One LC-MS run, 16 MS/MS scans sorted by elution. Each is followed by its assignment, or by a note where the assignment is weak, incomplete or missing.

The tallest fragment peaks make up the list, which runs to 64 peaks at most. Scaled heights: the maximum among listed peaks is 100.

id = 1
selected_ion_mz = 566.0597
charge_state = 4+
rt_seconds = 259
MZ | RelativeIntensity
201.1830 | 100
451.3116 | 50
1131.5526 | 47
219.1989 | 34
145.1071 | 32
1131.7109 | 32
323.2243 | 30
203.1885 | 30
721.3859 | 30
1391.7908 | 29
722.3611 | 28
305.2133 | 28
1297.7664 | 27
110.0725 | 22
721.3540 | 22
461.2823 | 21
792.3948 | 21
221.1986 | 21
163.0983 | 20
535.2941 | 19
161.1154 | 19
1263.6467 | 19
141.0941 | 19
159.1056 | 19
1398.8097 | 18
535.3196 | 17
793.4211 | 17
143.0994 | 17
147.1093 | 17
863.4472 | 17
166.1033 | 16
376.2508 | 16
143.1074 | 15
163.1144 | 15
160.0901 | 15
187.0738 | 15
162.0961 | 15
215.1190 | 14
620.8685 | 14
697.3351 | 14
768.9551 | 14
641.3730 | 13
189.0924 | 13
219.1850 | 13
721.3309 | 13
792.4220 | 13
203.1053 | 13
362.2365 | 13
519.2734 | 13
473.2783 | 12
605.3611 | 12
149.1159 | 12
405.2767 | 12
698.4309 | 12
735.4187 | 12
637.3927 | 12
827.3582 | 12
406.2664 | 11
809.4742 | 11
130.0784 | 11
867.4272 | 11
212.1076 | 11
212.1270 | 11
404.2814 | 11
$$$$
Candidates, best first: {"[iTRAQ8plex]-TEADAATGGN[Deamidated]ANK[iTRAQ8plex]K[iTRAQ8plex]": "75%", "[iTRAQ8plex]-TEADAATGGNAN[Deamidated]K[iTRAQ8plex]K[iTRAQ8plex]": "20%"}
Peak identities (top candidate): b1 (406.27); y1 (451.31); b2 (535.29); y6++ (620.87); b4 (721.35); y9++ (735.42); b5 (792.39); b6 (863.45); y7 (1297.77); y8 (1398.81)

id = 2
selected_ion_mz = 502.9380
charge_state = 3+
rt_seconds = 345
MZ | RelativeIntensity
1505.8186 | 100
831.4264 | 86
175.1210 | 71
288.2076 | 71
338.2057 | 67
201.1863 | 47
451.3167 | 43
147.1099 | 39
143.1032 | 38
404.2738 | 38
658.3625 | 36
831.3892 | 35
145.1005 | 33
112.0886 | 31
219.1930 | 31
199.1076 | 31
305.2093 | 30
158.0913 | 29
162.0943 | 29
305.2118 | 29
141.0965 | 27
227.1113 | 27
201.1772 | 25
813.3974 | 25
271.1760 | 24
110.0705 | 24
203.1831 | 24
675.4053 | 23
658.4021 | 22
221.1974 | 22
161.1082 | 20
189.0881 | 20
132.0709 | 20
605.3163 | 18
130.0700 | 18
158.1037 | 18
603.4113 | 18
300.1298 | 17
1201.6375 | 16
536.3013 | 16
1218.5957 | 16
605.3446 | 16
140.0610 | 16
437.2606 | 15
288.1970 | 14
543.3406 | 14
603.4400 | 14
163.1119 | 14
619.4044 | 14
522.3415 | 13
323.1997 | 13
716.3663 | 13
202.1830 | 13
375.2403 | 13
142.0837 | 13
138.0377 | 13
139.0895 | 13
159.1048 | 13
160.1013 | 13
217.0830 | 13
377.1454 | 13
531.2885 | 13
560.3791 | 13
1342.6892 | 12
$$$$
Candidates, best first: {"[iTRAQ8plex]-VRDPETSELR as its M+1 isotope": "98%"}
Share of listed intensity explained: 38%
Peak identities: y1-NH3 (158.09); y1 (175.12); y2-NH3 (271.18); y2 (288.21); tag ion (305.21); b3++ (338.21); b1 (404.27); b2 (560.38); y5 (605.32); b3 (675.41); y6-H2O (716.37); y7-H2O (813.40); y7 (831.43); b8 (1218.60); parent (1505.82)

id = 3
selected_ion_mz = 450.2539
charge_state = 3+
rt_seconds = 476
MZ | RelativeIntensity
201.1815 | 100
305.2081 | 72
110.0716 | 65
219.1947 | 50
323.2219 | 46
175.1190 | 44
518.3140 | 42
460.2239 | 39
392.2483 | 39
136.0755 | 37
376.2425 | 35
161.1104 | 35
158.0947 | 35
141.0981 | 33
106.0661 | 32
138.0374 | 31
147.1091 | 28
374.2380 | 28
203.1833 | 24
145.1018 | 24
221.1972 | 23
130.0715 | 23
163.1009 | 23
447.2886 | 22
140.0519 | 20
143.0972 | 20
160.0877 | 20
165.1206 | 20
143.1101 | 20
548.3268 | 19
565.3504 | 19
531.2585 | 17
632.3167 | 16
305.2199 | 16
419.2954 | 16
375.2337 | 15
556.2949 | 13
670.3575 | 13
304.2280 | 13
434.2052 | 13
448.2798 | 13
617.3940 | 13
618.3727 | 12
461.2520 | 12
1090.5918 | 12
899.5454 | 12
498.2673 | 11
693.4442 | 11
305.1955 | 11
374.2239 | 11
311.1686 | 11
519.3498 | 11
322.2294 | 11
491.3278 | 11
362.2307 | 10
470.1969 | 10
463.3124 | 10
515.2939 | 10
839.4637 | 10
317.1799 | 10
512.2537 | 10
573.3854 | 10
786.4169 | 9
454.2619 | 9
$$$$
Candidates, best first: {"[iTRAQ8plex]-AAAVVTAGGGGGR as its M+1 isotope": "99%"}
Share of listed intensity explained: 19%
Peak identities: y1-NH3 (158.09); y1 (175.12); b1 (376.24); a2 (419.30); b2 (447.29); y6 (460.22); b3 (518.31); y7 (531.26); b4 (617.39); y8 (632.32)

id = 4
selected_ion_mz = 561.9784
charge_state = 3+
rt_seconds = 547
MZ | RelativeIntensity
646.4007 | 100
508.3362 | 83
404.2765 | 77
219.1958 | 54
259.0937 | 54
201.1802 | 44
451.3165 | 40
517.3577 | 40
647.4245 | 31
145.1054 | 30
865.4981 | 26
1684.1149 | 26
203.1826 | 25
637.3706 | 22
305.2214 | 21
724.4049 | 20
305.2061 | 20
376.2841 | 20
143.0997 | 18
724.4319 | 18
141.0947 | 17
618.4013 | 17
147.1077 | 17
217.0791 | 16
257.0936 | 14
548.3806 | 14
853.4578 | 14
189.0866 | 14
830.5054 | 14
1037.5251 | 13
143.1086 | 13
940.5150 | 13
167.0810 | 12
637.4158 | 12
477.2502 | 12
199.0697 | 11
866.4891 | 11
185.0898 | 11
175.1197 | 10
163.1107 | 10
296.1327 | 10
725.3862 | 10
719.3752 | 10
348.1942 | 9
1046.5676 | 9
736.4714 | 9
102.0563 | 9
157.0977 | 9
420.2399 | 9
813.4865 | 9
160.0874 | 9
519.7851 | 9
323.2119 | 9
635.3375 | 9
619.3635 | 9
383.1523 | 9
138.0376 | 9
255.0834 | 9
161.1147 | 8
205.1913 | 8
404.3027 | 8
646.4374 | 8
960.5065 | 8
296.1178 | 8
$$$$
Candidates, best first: {"[iTRAQ8plex]-VIEPSESEGK[iTRAQ8plex] as its M+1 isotope": "99%"}
Share of listed intensity explained: 38%
Peak identities: a1 (376.28); b1 (404.28); y1 (451.32); y2 (508.34); b2 (517.36); a3 (618.40); y3-H2O (619.36); y3 (637.37); b3 (646.40); y4 (724.40); b5 (830.51); y5 (853.46); y7 (1037.53); b7 (1046.57)

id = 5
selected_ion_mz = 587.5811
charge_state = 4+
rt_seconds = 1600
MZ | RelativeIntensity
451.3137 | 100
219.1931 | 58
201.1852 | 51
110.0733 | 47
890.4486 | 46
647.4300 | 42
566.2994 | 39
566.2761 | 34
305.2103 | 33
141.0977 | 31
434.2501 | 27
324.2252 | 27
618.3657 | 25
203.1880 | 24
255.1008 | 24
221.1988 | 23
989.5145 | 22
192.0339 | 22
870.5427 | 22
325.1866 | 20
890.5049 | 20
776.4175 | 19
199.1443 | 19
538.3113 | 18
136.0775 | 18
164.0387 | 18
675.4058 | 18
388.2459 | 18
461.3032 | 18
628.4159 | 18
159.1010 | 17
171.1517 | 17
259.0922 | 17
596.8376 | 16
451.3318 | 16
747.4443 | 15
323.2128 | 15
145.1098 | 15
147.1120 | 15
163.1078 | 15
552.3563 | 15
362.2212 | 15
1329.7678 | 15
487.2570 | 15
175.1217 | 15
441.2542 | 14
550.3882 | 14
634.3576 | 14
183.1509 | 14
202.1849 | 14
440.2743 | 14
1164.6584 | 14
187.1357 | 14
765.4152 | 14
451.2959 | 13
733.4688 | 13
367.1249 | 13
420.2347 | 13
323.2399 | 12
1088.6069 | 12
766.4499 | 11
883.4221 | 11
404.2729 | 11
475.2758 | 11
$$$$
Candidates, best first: {"[iTRAQ8plex]-TC[Carbamidomethyl]PLNVVVVGGN[Deamidated]GQPVK[iTRAQ8plex]": "50%", "[iTRAQ8plex]-TC[Carbamidomethyl]PLNVVVVGGNGQPVK[iTRAQ8plex] as its M+1 isotope": "5%"}
Peak identities (top candidate): tag ion (305.21); y3++ (324.23); y4++ (388.25); y1 (451.31); y2 (550.39); b2 (566.30); y3 (647.43); b4 (776.42); b5 (890.45); b6 (989.51); b7 (1088.61)

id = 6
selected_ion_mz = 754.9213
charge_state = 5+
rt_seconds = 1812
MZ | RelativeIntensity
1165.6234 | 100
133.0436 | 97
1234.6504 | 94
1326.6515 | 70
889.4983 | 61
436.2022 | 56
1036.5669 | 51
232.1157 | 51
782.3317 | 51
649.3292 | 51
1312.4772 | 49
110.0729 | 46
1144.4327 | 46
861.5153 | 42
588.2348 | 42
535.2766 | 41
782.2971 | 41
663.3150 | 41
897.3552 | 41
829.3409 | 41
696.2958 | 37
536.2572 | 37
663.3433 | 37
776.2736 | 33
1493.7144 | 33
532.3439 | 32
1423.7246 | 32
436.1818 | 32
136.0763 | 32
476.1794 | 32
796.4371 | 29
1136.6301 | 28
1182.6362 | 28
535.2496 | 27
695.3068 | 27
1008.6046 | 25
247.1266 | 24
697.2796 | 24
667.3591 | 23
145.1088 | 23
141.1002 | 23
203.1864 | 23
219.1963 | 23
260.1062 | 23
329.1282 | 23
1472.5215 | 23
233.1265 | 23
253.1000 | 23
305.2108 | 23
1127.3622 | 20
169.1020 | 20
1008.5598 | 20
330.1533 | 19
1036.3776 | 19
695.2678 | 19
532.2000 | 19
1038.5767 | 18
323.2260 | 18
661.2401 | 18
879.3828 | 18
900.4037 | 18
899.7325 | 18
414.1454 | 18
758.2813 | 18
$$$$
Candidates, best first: {"[iTRAQ8plex]-RAPPYFEC[Carbamidomethyl]VC[Carbamidomethyl]VDTFDHC[Carbamidomethyl]PASC[Carbamidomethyl]N[Deamidated]SC[Carbamidomethyl]VC[Carbamidomethyl]TR": "85%"}
Precursor mass error: -3.1 ppm; Share of listed intensity explained: 29%
Peak identities: Imm-H (110.07); Imm-C(cam) (133.04); Imm-Y (136.08); internal C[Carbamidomethyl]PA (329.13); y3 (436.20); internal C[Carbamidomethyl]VDT (476.18); b2 (532.34); b8++ (663.34); y5 (695.31); y6 (782.33); y7 (897.36); y9 (1144.43); b7 (1165.62); y12 (1472.52)

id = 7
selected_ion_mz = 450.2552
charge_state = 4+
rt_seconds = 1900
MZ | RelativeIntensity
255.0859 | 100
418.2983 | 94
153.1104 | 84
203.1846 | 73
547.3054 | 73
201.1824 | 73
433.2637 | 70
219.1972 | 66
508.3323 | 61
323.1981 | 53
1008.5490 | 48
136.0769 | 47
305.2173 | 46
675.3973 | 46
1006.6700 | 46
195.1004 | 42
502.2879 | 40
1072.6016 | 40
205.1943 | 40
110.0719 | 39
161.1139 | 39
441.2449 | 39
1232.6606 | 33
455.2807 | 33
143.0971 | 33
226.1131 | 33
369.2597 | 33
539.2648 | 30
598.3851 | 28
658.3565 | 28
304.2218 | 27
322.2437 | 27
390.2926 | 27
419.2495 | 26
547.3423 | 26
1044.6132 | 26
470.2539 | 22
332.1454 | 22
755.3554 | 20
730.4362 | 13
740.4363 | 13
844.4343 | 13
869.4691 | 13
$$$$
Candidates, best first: {"[iTRAQ8plex]-LEQIFSEHGK[iTRAQ8plex] as its M+2 isotope": "99%"}
Share of listed intensity explained: 23%
Peak identities: Imm-H (110.07); y3++ (323.20); b1 (418.30); y2 (508.33); b2 (547.34); b3 (675.40); y5-NH3 (844.43); y6 (1008.55); y8-NH3 (1232.66)

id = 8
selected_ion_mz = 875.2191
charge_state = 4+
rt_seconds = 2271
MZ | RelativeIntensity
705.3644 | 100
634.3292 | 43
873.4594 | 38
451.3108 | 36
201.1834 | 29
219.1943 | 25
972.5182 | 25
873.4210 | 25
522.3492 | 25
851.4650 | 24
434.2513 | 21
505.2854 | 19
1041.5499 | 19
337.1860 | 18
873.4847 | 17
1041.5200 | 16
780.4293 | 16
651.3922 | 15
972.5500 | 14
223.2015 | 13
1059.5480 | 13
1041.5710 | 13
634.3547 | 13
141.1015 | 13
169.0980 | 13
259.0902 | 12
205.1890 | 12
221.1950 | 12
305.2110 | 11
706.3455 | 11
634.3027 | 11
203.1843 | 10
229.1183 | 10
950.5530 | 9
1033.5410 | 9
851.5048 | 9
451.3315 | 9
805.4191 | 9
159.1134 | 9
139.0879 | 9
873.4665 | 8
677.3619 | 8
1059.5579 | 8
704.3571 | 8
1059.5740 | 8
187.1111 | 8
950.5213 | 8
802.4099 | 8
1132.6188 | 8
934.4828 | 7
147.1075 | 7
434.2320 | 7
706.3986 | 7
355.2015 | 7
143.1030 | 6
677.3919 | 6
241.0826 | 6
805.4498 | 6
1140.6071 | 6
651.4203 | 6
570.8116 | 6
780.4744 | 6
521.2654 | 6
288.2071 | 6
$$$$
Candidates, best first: {"[iTRAQ8plex]-NPLSGM[Oxidation]MFSRK[iTRAQ8plex]MLEATELGAEQ[Deamidated]K[iTRAQ8plex]": "15%", "[iTRAQ8plex]-NPLSGMM[Oxidation]FSRK[iTRAQ8plex]MLEATELGAEQ[Deamidated]K[iTRAQ8plex]": "10%", "[iTRAQ8plex]-M[Oxidation]EETHVPLLLDLQVEESRFLFEAK[iTRAQ8plex]": "10%", "[iTRAQ8plex]-NPLSGMMFSRK[iTRAQ8plex]M[Oxidation]LEATELGAEQ[Deamidated]K[iTRAQ8plex]": "5%"}
Peak identities (top candidate): tag ion (305.21); y3++ (355.20); y1 (451.31); y4 (780.43); y6 (950.55); b13++ (1059.57)

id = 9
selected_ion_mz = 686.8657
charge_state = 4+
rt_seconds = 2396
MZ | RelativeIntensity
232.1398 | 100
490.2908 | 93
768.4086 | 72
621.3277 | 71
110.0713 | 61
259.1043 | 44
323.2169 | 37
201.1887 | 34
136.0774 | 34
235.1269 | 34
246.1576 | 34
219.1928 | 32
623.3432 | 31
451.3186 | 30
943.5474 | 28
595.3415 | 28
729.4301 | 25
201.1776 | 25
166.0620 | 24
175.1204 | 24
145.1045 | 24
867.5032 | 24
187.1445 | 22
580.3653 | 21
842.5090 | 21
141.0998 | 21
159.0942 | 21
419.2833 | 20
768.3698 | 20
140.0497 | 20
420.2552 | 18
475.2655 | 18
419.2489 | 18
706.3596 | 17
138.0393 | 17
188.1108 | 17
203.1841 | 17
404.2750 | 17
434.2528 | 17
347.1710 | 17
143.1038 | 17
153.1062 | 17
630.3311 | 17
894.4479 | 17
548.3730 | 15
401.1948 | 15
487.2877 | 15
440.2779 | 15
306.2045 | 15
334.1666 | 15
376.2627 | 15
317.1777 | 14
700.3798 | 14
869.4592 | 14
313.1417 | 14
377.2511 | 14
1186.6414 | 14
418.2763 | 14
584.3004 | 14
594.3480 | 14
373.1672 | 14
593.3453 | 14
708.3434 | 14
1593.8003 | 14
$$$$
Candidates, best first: {"[iTRAQ8plex]-NAMFVPHYTLN[Deamidated]AHTIVVALN[Deamidated]GR": "55%", "[iTRAQ8plex]-NAMFVPHYTLNAHTIVVALN[Deamidated]GR as its M+1 isotope": "40%"}
Peak identities (top candidate): Imm-H (110.07); Imm-Y (136.08); y1 (175.12); y2 (232.14); y3 (347.17); b1 (419.25); b2 (490.29); a3 (593.35); b3 (621.33); y7 (729.43); b4 (768.41); y8 (842.51); y9 (943.55); b11 (1593.80)

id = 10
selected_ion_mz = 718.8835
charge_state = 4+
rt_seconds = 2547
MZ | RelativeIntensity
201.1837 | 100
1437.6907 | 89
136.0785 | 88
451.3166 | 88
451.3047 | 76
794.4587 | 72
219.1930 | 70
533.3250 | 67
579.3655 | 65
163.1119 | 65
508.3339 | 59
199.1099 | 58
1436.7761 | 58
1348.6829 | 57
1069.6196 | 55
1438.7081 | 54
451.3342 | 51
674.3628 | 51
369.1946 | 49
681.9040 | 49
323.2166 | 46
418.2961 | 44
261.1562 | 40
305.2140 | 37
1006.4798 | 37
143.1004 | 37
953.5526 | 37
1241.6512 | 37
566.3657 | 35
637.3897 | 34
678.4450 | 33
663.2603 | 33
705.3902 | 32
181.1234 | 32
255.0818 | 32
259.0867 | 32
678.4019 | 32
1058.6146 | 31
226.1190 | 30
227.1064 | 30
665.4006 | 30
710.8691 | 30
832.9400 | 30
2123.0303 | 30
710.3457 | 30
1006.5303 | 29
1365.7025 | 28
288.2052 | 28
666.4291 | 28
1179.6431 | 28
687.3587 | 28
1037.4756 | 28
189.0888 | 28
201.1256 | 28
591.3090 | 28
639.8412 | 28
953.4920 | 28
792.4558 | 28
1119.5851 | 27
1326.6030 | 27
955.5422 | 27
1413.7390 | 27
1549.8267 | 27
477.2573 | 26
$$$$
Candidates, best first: {"[iTRAQ8plex]-RMDFVPEVSAIN[Deamidated]VDSIEVDK[iTRAQ8plex]": "55%", "[iTRAQ8plex]-RMDFVPEVSAINVDSIEVDK[iTRAQ8plex] as its M+1 isotope": "25%"}
Peak identities (top candidate): y1 (451.32); b5++ (477.26); b8++ (639.84); y3 (665.40); b9-H2O++ (674.36); y4 (794.46); b12++ (832.94); b9-NH3 (1348.68); b9 (1365.70); b10 (1436.78); b11 (1549.83)

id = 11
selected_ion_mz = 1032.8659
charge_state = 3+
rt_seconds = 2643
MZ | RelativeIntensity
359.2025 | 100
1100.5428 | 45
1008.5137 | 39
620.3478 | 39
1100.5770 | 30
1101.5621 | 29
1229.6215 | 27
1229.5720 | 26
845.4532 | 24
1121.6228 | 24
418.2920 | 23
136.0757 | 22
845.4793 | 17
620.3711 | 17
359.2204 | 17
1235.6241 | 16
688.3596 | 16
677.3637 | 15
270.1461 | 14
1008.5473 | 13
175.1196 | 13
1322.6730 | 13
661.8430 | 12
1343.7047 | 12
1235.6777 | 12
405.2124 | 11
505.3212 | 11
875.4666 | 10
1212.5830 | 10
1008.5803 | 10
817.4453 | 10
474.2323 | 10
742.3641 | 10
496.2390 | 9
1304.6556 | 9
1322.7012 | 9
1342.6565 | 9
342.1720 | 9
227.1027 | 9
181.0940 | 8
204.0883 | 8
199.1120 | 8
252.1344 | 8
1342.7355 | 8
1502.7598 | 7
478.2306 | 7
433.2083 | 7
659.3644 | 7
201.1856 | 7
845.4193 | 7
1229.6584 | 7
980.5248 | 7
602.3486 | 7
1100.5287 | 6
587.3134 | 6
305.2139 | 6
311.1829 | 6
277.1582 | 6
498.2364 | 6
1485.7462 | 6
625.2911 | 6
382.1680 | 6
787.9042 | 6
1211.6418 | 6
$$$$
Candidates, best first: {"[iTRAQ8plex]-LSN[Deamidated]GPAYLNSPTAYIEPESVTLDPSR": "90%"}
Precursor mass error: +4.9 ppm; Share of listed intensity explained: 57%
Peak identities: Imm-Y (136.08); y1 (175.12); internal EP (227.10); internal PTA-H2O (252.13); internal PTA (270.15); tag ion (305.21); y3-NH3 (342.17); y3 (359.20); b1 (418.29); internal PTAY (433.21); y4 (474.23); internal YLNS (478.23); b2 (505.32); y5 (587.31); b3-H2O (602.35); b3 (620.35); b4-H2O (659.36); b4 (677.36); y6 (688.36); b6 (845.48); b7 (1008.51); y10 (1100.54); b8 (1121.62); y11-NH3 (1212.58); y11 (1229.62); b9 (1235.68); b10-H2O (1304.66); b10 (1322.70); b12-H2O (1502.76)

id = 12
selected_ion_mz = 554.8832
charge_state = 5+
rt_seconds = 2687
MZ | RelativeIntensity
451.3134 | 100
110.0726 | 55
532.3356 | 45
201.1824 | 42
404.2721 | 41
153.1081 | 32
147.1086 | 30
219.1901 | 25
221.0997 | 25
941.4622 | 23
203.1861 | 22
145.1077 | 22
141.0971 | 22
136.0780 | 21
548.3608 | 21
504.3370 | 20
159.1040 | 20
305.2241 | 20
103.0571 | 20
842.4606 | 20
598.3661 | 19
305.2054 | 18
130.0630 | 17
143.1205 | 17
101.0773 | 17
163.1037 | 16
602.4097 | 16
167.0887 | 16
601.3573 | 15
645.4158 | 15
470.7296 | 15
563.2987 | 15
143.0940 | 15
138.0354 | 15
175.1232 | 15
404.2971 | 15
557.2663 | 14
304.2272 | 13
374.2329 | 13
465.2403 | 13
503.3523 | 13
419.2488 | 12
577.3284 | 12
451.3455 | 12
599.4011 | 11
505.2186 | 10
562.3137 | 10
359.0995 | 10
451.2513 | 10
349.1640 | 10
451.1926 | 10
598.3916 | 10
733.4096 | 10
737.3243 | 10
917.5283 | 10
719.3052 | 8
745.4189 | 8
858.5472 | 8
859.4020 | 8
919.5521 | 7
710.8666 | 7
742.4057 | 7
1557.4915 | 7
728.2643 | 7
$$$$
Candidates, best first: {"[iTRAQ8plex]-NIMHESLGPDGGFSYYVFK[iTRAQ8plex] as its M+1 isotope": "70%"}
Peak identities: Imm-H (110.07); b1 (419.25); y1 (451.31); b5++ (465.24); a2 (504.34); b2 (532.34)

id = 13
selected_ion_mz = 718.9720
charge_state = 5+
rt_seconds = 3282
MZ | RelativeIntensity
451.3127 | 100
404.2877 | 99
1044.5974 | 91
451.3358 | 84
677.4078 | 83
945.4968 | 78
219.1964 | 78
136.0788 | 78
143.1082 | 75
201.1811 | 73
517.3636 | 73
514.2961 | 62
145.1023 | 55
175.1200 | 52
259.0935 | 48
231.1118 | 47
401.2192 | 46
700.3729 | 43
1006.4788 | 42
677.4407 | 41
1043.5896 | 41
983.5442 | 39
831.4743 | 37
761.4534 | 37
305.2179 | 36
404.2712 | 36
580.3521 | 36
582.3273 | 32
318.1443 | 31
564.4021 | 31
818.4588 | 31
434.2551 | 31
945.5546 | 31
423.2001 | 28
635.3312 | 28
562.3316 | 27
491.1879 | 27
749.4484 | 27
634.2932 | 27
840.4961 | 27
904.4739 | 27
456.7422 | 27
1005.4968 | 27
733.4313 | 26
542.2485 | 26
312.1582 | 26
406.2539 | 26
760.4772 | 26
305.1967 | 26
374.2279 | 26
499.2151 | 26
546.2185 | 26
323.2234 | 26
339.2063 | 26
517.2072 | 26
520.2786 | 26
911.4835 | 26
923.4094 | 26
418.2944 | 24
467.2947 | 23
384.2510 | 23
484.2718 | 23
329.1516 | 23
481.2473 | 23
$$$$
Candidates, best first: {"[iTRAQ8plex]-VIENANVIMATYEDPLLGDC[Carbamidomethyl]QVYPEK[iTRAQ8plex] as its M+1 isotope": "85%"}
Share of listed intensity explained: 21%
Peak identities: y3++ (339.21); b1 (404.29); y1 (451.31); b2 (517.36); y2 (580.35); y3 (677.41); b5 (831.47); b7 (1044.60)

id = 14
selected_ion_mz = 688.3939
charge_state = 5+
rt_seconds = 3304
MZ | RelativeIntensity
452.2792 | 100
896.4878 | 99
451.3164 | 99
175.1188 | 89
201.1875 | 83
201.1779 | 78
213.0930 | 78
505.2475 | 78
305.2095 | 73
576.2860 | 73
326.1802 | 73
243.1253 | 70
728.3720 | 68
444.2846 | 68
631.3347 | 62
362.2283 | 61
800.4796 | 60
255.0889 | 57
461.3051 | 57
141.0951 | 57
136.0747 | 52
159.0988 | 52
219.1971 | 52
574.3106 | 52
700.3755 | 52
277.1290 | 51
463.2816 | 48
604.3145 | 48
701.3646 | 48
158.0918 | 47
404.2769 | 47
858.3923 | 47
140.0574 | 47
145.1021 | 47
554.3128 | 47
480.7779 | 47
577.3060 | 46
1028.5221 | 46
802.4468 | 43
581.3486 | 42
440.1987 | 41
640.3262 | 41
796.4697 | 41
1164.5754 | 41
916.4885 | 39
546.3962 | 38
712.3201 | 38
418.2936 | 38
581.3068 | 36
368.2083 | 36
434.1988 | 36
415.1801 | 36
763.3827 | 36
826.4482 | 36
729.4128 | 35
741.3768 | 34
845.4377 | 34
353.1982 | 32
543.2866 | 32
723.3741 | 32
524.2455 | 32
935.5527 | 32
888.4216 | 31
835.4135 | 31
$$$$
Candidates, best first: {"[iTRAQ8plex]-GPN[Deamidated]GLTQQILK[iTRAQ8plex]PDLIAPGVNILAGWSR": "80%"}
Peak identities: y1-NH3 (158.09); y1 (175.12); tag ion (305.21); b1 (362.23); y4 (505.25); b3 (574.31); y5 (576.29); b4 (631.33); y7 (802.45); y8 (916.49)

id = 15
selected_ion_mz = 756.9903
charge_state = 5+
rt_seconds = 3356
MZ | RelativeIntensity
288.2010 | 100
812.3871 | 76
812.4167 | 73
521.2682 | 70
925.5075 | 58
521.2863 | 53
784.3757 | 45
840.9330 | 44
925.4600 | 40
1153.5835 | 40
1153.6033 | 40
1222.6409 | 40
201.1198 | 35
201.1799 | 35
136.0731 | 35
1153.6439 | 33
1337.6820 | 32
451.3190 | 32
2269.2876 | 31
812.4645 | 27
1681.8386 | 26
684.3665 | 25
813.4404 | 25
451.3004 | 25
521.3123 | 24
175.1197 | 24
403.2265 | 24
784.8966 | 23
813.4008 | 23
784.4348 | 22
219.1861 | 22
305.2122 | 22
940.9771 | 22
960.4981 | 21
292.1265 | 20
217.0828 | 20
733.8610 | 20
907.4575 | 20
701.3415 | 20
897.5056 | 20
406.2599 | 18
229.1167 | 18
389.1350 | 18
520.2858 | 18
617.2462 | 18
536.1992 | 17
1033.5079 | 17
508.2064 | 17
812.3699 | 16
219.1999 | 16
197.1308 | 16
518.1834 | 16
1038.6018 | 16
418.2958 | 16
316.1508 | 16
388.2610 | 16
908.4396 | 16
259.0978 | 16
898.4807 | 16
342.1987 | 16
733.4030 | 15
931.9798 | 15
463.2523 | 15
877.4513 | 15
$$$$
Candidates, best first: {"[iTRAQ8plex]-TDYQLIDISEDGFVSLLTEN[Deamidated]GNTK[iTRAQ8plex]DDLR": "60%", "[iTRAQ8plex]-TDYQLIDISEDGFVSLLTENGN[Deamidated]TK[iTRAQ8plex]DDLR": "20%"}
Peak identities (top candidate): Imm-Y (136.07); y1 (175.12); y2 (288.20); tag ion (305.21); internal DIS (316.15); internal LID (342.20); y3 (403.23); b1 (406.26); b2 (521.29); y10++ (733.86); b4 (812.42); y12++ (840.93); b5 (925.51); y14-H2O++ (931.98); b7 (1153.60); y9 (1337.68)

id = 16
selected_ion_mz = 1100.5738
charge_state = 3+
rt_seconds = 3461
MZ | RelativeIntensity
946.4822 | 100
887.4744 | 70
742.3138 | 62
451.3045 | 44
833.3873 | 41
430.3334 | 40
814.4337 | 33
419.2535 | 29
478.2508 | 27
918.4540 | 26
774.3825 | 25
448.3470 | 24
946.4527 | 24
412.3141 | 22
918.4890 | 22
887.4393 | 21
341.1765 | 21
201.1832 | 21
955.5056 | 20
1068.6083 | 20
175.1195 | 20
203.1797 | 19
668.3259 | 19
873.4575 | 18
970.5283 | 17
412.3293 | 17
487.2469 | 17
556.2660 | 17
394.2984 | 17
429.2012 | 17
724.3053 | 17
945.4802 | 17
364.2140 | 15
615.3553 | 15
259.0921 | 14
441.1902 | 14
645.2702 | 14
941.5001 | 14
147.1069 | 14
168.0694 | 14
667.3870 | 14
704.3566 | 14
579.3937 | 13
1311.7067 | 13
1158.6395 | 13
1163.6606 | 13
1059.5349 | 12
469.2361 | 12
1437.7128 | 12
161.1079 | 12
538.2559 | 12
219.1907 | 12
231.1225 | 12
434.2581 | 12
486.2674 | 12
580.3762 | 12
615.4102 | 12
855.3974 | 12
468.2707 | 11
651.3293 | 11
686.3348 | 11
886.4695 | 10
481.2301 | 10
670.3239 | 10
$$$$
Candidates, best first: {"[iTRAQ8plex]-YFVSSGFAFIHANSVADIIAVEAVPVDR as its M+1 isotope": "60%"}
Peak identities: y1 (175.12); b1 (468.27); y4-NH3 (469.24); y4 (486.27); b2 (615.36); b13++ (873.46); b6 (945.48); b6 iso1 (946.48); y9 (955.51); b17++ (1059.53); y10 (1068.61); y11-H2O (1163.66)

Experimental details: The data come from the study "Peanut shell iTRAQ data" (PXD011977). Origin (species): Arachis hypogaea. Sample conditions: run type: fraction series; material: shell; extract: high-pH reversed-phase peptide fraction; itraq channels: mixed treatment conditions. Digestion enzyme: trypsin. The instrument was TripleTOF 5600.